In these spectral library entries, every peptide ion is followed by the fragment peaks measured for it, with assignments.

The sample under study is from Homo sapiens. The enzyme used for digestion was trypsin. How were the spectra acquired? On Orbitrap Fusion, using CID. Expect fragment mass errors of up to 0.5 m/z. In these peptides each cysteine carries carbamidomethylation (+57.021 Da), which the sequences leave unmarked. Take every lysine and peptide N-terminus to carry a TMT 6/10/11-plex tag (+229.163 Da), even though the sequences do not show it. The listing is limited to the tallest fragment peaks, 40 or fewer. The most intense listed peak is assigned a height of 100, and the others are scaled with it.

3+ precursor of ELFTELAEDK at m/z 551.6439
1033.65|2% <b7>
963.49|4% <b6 13C>
962.50|11% <b6>
914.50|3%
850.51|5% <b5 13C>
849.42|14% <b5>
739.40|4%
721.37|2%
691.44|9% <y4>
673.29|2% <y4-18>
639.49|15% <b9^2+>
621.60|6%
620.34|38% <y3>
619.18|2%
602.34|6%
592.34|7%
581.97|49% <b8^2+>
545.74|21% <p-18^3+>
539.77|6%
531.41|18%
518.60|3%
517.40|100% <b7^2+>
516.40|3%
492.31|4% <y2 13C>
491.31|35% <y2>
481.90|40% <b6^2+>
473.14|3%
457.92|4%
425.21|3% <b5^2+>
416.40|3% <b5-18^2+>
402.54|2%
393.81|4% <y5-18^2+>
377.25|3% <y1 13C>
376.25|18% <y1>
370.21|2%
346.20|4% <y4^2+>
337.10|2%
316.10|2%
301.70|2%
201.10|2%
Probability: 99%